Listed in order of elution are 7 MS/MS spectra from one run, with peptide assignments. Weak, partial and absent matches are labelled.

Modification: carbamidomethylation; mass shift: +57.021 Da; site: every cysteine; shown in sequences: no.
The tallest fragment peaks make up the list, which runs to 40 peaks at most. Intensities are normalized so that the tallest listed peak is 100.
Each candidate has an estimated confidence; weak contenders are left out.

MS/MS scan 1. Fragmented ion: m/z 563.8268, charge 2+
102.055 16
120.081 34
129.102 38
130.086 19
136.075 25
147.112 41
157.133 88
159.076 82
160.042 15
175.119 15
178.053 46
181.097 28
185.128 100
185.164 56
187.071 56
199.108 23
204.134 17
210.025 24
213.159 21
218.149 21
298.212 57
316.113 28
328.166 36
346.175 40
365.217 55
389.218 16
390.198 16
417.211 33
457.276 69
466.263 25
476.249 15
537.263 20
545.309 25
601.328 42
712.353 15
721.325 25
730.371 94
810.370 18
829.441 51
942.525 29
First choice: AILVEGSPGVGK (prob. 0.99)
Fragment matches:
Imm-E: 102.055
y(1)-H2O+: 129.102
y(1)-NH3+: 130.086
y(1)+: 147.112
a(2)+: 157.133
int. EG-CO: 159.076
b(2)+: 185.128
int. LV-CO: 185.164
int. EG: 187.071
y(2)+: 204.134
int. LV: 213.159
b(3)+: 298.212
y(5)+: 457.276
y(7)+: 601.328
y(8)+: 730.371
y(9)+: 829.441
y(10)+: 942.525

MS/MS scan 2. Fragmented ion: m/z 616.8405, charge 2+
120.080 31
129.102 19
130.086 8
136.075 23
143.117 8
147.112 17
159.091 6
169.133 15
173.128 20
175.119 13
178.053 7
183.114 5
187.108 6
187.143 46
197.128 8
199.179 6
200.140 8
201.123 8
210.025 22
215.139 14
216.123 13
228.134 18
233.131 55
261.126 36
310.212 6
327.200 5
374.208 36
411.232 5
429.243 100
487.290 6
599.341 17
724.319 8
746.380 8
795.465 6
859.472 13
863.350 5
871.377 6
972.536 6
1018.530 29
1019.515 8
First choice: M[+15.9949]ILLM[+15.9949]GIPGAGK (prob. 0.95)
Fragment matches:
y(1)-H2O+: 129.102
y(1)-NH3+: 130.086
y(1)+: 147.112
y(2)-NH3+: 187.108
b(2)-CH4SO+: 197.128
a(2)+: 233.131
b(2)+: 261.126
b(3)-CH4SO+: 310.212
b(3)+: 374.208
y(5)+: 429.243
b(4)+: 487.290
y(7)+: 599.341
y(8)+: 746.380
y(9)-CH4SO+: 795.465
y(9)+: 859.472
y(10)+: 972.536

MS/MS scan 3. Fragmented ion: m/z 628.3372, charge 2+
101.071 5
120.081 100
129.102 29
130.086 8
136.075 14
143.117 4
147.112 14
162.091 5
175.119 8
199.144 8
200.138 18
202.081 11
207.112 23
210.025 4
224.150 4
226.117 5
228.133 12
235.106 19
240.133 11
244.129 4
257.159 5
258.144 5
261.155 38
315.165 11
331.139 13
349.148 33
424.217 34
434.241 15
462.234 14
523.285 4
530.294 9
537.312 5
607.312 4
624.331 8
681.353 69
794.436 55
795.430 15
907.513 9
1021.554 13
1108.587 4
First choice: FSNLLGTVYNK (prob. 0.99)
Fragment matches:
Imm-F: 120.081
y(1)-H2O+: 129.102
y(1)-NH3+: 130.086
Imm-Y: 136.075
y(1)+: 147.112
int. NL-CO: 200.138
int. SN: 202.081
a(2)+: 207.112
int. NL: 228.133
b(2)+: 235.106
int. GTV-H2O: 240.133
y(2)-NH3+: 244.129
int. GTV: 258.144
y(2)+: 261.155
int. SNL: 315.165
b(3)-H2O+: 331.139
b(3)+: 349.148
y(3)+: 424.217
b(4)+: 462.234
y(4)+: 523.285
y(5)+: 624.331
y(6)+: 681.353
y(7)+: 794.436
y(8)+: 907.513
y(9)+: 1021.554
y(10)+: 1108.587

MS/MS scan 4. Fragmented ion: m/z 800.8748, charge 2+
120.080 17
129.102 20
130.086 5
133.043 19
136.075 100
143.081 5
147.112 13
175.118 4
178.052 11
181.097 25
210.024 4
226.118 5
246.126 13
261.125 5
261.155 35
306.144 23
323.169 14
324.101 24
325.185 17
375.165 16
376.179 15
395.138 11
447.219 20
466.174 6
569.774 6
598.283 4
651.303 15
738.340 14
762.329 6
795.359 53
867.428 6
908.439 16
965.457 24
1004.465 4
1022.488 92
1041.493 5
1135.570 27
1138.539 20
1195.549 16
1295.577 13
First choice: AAYCLGGLGSGFADNK (prob. 0.99)
Fragment matches:
Imm-F: 120.080
y(1)-H2O+: 129.102
y(1)-NH3+: 130.086
Imm-C(cam): 133.043
Imm-Y: 136.075
b(2)+: 143.081
y(1)+: 147.112
y(2)+: 261.155
b(3)+: 306.144
int. YC: 324.101
y(3)+: 376.179
int. AYC: 395.138
y(4)+: 447.219
b(4)+: 466.174
y(6)+: 651.303
y(7)+: 738.340
y(8)+: 795.359
y(9)+: 908.439
y(10)+: 965.457
y(11)-H2O+: 1004.465
y(11)+: 1022.488
y(12)+: 1135.570

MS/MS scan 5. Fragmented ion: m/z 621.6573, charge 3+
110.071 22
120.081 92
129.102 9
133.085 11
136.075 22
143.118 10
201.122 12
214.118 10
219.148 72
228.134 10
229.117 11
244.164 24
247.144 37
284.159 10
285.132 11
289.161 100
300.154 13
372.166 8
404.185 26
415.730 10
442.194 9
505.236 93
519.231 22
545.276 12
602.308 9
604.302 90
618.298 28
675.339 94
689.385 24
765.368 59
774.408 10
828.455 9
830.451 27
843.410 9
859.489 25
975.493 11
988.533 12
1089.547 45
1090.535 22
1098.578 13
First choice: FVYAHFPINVAVTDGGR (prob. 0.99)
Fragment matches:
Imm-H: 110.071
Imm-F: 120.081
Imm-Y: 136.075
int. VT: 201.122
int. NV: 214.118
a(2)+: 219.148
int. IN: 228.134
b(2)+: 247.144
int. HF: 285.132
y(3)+: 289.161
int. YAH: 372.166
y(4)+: 404.185
y(5)+: 505.236
int. YAHF: 519.231
b(9)++: 545.276
y(6)+: 604.302
b(5)+: 618.298
y(7)+: 675.339
b(6)+: 765.368
y(8)+: 774.408
b(8)+: 975.493
b(9)+: 1089.547
y(11)+: 1098.578

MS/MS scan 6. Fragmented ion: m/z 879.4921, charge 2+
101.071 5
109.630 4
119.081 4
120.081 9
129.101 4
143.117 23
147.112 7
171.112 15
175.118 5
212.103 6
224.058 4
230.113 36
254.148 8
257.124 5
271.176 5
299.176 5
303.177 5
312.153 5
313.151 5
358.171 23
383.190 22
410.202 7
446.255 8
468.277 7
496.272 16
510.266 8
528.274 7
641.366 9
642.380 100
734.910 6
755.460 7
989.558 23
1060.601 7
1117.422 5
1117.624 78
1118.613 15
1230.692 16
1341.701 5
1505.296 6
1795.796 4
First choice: GITQQIGASFIPVDAIK (prob. 0.99)
Fragment matches:
Imm-Q: 101.071
Imm-F: 120.081
y(1)-H2O+: 129.101
a(2)+: 143.117
y(1)+: 147.112
b(2)+: 171.112
int. TQ-H2O: 212.103
int. TQ: 230.113
b(3)-H2O+: 254.148
int. QQ: 257.124
int. PVD: 312.153
int. TQQ: 358.171
b(4)-NH3+: 383.190
y(4)+: 446.255
int. PVDAI: 496.272
b(5)-H2O+: 510.266
b(5)+: 528.274
b(6)+: 641.366
y(6)+: 642.380
y(14)-H2O++: 734.910
y(7)+: 755.460
y(9)+: 989.558
y(10)+: 1060.601
y(11)+: 1117.624
y(12)+: 1230.692

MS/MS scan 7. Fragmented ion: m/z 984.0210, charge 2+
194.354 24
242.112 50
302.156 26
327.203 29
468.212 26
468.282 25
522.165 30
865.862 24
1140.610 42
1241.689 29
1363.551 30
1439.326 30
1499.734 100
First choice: SGPLIEETPLTFSSFLTK (prob. 0.60)
Fragment matches:
b(3)+: 242.112
b(5)+: 468.282
y(10)+: 1140.610
y(11)+: 1241.689
y(13)+: 1499.734

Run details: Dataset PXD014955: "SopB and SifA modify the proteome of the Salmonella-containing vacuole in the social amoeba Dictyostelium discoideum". Organisms in this study: Dictyostelium discoideum and Salmonella enterica subsp. enterica serovar Typhimurium str. 14028S. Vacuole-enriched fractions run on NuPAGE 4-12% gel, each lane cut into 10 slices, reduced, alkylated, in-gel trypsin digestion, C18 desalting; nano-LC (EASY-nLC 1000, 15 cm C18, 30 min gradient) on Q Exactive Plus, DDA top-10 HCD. Enzymatic digestion was performed using trypsin. How were the ions fragmented? By HCD.